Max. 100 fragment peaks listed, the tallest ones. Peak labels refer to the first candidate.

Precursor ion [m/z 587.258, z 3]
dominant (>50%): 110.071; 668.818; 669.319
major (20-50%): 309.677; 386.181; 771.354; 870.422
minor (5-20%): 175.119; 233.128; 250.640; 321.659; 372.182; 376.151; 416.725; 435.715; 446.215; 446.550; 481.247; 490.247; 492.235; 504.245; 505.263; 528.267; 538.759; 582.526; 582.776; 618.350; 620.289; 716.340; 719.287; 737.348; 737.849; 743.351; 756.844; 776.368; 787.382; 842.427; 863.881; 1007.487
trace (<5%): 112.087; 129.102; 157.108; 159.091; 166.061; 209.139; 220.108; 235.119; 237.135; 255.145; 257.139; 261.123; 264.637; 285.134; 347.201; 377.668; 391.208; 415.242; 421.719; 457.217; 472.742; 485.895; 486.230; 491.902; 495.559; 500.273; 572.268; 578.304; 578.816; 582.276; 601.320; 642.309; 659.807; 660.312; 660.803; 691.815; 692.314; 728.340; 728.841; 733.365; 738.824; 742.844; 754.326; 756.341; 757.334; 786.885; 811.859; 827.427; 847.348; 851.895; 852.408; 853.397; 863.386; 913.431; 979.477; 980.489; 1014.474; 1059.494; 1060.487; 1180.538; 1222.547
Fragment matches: 175.119 = y1, 620.289 = y5, 776.368 = y7, 913.431 = y8, 457.217 = y8²⁺, 1014.474 = y9, 572.268 = y10²⁺, 811.859 = y14²⁺, 285.134 = b2, 847.348 = b7, 157.108 = y1-H2O, 257.139 = a2, 110.071 = imm. H, 112.087 = imm. R-NH3, 159.091 = imm. W
Call: HFSNMETHGVDWGSR (99%)
PTMs: none
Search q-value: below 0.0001
Precursor neutral mass: 1758.752 Da
Order not shown by the fragments: S3-M5, G9-V10, D11-S14
Probable co-eluting peptide: RFSHNEVHPYDEVDWTRR, charge 4, m/z 586.53; its peaks: 391.208 = b3, 528.267 = b4, 618.350 = y4, 642.309 = b5, 771.354 = b6, 870.422 = b7, 1007.487 = b8

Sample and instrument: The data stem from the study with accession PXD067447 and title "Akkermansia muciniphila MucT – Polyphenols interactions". Origin (species): Akkermansia muciniphila ATCC BAA-835. Sample conditions: strain: MucT (ATCC BAA-835); material: cells; medium: basal medium; treatment: vehicle control; time: 12 h. The sample was digested using trypsin. Spectra from Orbitrap Exploris 480, fragmentation method HCD.